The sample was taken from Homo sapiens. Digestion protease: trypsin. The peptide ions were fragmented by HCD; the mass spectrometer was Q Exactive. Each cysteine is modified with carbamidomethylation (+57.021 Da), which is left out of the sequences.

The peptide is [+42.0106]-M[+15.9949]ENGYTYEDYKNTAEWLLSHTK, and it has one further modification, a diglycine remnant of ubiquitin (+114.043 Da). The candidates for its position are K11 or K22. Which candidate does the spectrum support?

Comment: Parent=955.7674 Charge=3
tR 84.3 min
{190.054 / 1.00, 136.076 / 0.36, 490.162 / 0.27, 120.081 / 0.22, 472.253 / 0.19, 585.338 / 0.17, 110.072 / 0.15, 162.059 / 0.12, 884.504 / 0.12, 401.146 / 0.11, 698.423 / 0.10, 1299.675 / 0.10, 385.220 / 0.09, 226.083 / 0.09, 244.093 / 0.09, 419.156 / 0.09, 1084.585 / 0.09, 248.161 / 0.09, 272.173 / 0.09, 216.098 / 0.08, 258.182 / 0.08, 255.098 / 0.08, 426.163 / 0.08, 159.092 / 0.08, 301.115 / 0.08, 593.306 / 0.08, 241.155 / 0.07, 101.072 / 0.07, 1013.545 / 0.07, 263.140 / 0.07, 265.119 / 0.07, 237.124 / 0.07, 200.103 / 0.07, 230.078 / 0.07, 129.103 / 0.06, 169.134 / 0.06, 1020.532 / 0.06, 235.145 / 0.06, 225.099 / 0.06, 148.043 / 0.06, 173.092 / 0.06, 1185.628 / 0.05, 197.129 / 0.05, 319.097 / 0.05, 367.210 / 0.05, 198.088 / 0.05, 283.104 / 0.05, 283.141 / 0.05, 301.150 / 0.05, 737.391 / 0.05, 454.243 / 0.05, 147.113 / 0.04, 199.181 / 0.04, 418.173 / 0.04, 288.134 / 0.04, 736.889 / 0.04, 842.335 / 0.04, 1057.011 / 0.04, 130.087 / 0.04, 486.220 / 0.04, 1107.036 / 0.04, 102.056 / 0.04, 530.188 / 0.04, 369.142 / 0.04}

y4 at 472.253, y5 at 585.338 and y7 at 884.504: consistent with K11, not with K22. The location is K11: [+42.0106]-M[+15.9949]ENGYTYEDYK[+114.0429]NTAEWLLSHTK.

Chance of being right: 90%
Peak annotations: E immonium (102.056), H immonium (110.072), y1-H2O (129.103), y1-NH3 (130.087), Y immonium (136.076), y1 (147.113), W immonium (159.092), a1 (162.059), internal-TA (173.092), b1 (190.054), internal-NT-H2O (198.088), internal-NT (216.098), internal-SH (225.099), internal-EN-H2O (226.083), internal-YT-CO (237.124), internal-EN (244.093), y2 (248.161), b2-CH4SO (255.098), internal-YT (265.119), internal-ENG-H2O (283.104), internal-ENG (301.115), b2 (319.097), y3-H2O (367.210), b3-CH4SO (369.142), y3 (385.220), b4-CH4SO (426.163), y4-H2O (454.243), y4 (472.253), b4 (490.162), y5 (585.338), y6 (698.423), y7 (884.504), y8 (1013.545), y9 (1084.585), y17^2 (1107.036), y10 (1185.628), y11 (1299.675)